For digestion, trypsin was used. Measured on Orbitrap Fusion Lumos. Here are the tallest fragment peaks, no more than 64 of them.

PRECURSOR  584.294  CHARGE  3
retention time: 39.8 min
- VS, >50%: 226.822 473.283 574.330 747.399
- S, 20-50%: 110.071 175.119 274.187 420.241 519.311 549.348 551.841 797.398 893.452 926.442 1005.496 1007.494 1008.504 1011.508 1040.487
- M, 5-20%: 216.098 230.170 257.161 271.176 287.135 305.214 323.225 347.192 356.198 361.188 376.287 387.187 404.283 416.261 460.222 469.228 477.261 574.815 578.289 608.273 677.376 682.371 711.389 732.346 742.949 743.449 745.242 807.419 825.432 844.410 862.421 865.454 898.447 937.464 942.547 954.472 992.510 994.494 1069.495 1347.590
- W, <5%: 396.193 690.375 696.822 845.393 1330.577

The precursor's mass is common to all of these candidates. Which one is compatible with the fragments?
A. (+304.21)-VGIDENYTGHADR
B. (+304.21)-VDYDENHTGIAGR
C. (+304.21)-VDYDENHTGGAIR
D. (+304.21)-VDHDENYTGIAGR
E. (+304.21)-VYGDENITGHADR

Answer: C
Matched b and y fragment ions: 4 for A, 16 for B, 18 for C, 7 for D and 4 for E.

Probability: 99%
Fragment annotation: imm H 110.071 | y1 175.119 | int(TGG) 216.098 | y2-NH3 271.176 | int(TGGA) 287.135 | cleaved tag 305.214 | y7-H2O^2 347.192 | y7^2 356.198 | a1 376.287 | b1 404.283 | y4 416.261 | y9-NH3^2 469.228 | y5 473.283 | b2 519.311 | y6 574.330 | prec-H2O^3 578.289 | y11-NH3^2 608.273 | b3 682.371 | b10^2 696.822 | y7 711.389 | b11^2 732.346 | b4 797.398 | y8-H2O 807.419 | y8 825.432 | a5 898.447 | b5 926.442 | y9 954.472 | b6 1040.487 | y10 1069.495 | y12 1347.590